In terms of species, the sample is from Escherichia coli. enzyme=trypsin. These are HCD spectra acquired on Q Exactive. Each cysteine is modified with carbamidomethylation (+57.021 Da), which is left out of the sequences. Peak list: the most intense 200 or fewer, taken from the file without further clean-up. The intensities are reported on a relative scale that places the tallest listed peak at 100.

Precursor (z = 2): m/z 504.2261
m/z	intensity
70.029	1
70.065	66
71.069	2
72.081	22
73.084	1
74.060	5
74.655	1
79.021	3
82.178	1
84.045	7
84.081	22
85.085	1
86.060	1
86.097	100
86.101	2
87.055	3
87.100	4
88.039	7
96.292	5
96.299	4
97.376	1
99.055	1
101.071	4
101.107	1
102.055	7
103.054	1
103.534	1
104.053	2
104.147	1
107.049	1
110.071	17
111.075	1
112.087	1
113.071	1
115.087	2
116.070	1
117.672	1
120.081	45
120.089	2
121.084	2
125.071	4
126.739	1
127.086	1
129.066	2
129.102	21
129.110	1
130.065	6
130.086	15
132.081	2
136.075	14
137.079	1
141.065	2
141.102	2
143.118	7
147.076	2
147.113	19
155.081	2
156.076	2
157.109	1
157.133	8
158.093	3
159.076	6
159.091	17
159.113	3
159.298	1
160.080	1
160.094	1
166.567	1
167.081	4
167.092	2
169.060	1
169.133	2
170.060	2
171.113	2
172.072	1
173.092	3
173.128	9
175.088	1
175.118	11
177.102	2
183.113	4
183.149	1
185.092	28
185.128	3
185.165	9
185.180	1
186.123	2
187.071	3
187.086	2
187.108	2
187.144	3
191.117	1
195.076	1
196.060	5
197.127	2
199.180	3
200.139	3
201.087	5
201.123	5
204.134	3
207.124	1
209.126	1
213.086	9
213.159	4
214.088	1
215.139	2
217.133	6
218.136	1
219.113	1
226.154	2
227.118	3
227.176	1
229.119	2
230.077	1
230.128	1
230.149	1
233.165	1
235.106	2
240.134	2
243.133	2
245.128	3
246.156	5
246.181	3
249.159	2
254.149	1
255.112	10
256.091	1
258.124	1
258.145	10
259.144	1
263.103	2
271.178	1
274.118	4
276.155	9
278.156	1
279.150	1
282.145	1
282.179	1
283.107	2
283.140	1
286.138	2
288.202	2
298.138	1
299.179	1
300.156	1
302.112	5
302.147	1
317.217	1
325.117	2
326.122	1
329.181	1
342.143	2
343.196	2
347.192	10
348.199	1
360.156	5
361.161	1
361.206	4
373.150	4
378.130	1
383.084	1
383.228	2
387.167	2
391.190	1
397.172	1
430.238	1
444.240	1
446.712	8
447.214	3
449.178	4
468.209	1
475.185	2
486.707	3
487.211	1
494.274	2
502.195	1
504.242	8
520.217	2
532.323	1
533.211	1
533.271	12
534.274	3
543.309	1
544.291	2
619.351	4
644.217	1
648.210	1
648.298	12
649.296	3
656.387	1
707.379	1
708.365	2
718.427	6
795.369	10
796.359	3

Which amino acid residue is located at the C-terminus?
Lysine (K).

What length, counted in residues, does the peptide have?
Its length is 8 residues.

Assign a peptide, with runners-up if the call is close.
DPFDWAEK
Estimated probability: 99%

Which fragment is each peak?
imm P at 70.065 | imm P iso1 at 71.069 | imm E-H2O at 84.045 | imm K-NH3 at 84.081 | imm K-NH3 iso1 at 85.085 | a1 at 88.039 | imm K at 101.107 | imm E at 102.055 | imm F at 120.081 | imm F iso1 at 121.084 | y1-H2O at 129.102 | y1-NH3 at 130.086 | y1 at 147.113 | imm W at 159.091 | a2 at 185.092 | b2-H2O at 195.076 | b2 at 213.086 | b2 iso1 at 214.088 | y2-H2O at 258.145 | y2 at 276.155 | y3-H2O at 329.181 | b3-H2O at 342.143 | y3 at 347.192 | b3 at 360.156 | b3 iso1 at 361.161 | int DWA at 373.150 | int WAE at 387.167 | y7^2+ at 446.712 | y7^2+ iso1 at 447.214 | b4 at 475.185 | int DWAE at 502.195 | int FDWA at 520.217 | y4 at 533.271 | y4 iso1 at 534.274 | y5 at 648.298 | y5 iso1 at 649.296 | y6 at 795.369

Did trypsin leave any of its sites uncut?
Missed cleavages: none.